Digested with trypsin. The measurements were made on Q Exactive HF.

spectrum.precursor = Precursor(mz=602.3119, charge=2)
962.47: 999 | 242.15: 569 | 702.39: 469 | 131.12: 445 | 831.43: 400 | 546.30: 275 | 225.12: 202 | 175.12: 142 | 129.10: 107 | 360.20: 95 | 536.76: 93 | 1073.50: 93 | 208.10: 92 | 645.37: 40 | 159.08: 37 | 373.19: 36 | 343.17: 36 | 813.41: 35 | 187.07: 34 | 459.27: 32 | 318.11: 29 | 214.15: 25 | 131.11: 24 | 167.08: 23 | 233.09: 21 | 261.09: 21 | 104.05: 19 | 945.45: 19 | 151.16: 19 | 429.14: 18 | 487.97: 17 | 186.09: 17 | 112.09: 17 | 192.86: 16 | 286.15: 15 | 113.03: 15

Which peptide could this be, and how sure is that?
1) LQMEGVSVGQR (confidence 0.99)

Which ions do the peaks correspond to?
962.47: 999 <y9> | 242.15: 569 <b2> | 702.39: 469 <y7> | 131.12: 445 <none> | 831.43: 400 <y8> | 546.30: 275 <y5> | 225.12: 202 <b2-NH3> | 175.12: 142 <y1> | 129.10: 107 <none> | 360.20: 95 <y3> | 536.76: 93 <y10-H2O 2+> | 1073.50: 93 <y10-NH3> | 208.10: 92 <none> | 645.37: 40 <y6> | 159.08: 37 <internal EG-CO> | 373.19: 36 <b3> | 343.17: 36 <y3-NH3> | 813.41: 35 <none> | 187.07: 34 <internal EG> | 459.27: 32 <y4> | 318.11: 29 <internal MEG> | 214.15: 25 <a2> | 131.11: 24 <none> | 167.08: 23 <none> | 233.09: 21 <internal ME-CO> | 261.09: 21 <internal ME> | 104.05: 19 <immonium M> | 945.45: 19 <y9-NH3> | 151.16: 19 <none> | 429.14: 18 <none> | 487.97: 17 <none> | 186.09: 17 <internal GQ> | 112.09: 17 <immonium R-NH3> | 192.86: 16 <none> | 286.15: 15 <none> | 113.03: 15 <none>

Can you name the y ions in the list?
y1, y3, y4, y5, y6, y7, y8 and y9.